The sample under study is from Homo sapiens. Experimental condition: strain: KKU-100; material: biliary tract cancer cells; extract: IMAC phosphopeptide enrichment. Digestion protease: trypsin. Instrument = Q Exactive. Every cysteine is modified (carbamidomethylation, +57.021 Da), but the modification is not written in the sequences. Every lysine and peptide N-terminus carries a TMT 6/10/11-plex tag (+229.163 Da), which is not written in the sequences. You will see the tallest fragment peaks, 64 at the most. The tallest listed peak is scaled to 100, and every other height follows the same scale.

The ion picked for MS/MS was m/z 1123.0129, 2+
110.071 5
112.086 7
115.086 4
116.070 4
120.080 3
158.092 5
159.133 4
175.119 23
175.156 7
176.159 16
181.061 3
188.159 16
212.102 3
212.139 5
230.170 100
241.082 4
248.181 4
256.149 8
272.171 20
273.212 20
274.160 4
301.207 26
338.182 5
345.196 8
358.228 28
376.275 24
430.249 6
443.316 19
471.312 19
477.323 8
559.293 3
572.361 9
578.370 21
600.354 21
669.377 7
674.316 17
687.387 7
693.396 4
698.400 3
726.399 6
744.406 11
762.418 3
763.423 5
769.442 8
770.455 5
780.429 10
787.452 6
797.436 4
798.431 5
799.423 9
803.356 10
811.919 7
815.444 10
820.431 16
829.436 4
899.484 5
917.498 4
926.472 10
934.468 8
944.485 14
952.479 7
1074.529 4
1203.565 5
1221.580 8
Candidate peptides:
1. AGLESGAEPGDGDS[Phospho]DTTK (prob. 0.98)
Chemical formula: C83[13C]8H148N21[15N]2O40P | Calculated monoisotopic mass: 2244.0201 Da | Error: -3.9 ppm | Intensity explained: 57% | Backbone bonds with an ion: 12 of 17 | Protein match: H/ACA ribonucleoprotein complex subunit DKC1 (DKC1, O60832) | Position in protein: 481-498 | Species: Homo sapiens | Residues whose order the peaks leave open: P9-S14
Matched peaks: y1 376.275, y2 477.323, y3 578.370, y4 693.396, b1 301.207, b2 358.228, b3 471.312, b4 600.354, b5 687.387, b6 744.406, b7 815.444, b8 944.485, y5-H3PO4 762.418, y7-H3PO4 934.468, y10-H3PO4 1203.565, b5-H2O 669.377, b6-H2O 726.399, b7-H2O 797.436, b8-H2O 926.472, a1 273.212, a3 443.316, a4 572.361, a7 787.452, tag ion 230.170